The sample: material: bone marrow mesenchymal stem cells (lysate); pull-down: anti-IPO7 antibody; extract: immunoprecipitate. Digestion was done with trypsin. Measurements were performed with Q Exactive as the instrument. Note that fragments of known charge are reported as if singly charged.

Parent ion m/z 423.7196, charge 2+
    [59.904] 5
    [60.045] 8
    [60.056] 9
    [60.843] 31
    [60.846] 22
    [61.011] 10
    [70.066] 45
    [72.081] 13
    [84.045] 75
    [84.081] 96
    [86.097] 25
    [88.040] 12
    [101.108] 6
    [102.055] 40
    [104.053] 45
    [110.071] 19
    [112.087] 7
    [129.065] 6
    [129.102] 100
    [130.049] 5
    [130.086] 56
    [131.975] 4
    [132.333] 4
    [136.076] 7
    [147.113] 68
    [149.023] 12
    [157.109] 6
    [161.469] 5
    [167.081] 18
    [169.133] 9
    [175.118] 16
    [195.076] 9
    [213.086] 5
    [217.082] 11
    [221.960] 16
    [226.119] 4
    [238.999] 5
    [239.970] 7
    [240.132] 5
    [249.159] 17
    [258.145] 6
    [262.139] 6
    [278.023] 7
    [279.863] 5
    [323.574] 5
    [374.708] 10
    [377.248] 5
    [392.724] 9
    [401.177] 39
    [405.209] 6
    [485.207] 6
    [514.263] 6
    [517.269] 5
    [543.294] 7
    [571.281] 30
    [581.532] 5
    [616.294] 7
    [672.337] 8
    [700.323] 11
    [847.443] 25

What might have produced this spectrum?
REDLGEK
P(correct): 95%

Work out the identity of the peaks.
[(84.045, "imm. E-H2O"), (84.081, "imm. K-NH3"), (86.097, "imm. L/I"), (88.040, "imm. D"), (101.108, "imm. K"), (102.055, "imm. E"), (112.087, "imm. R-NH3"), (129.102, "y1-H2O"), (130.086, "y1-NH3"), (147.113, "y1"), (258.145, "y2-H2O"), (401.177, "b3"), (514.263, "b4"), (571.281, "b5"), (700.323, "b6")]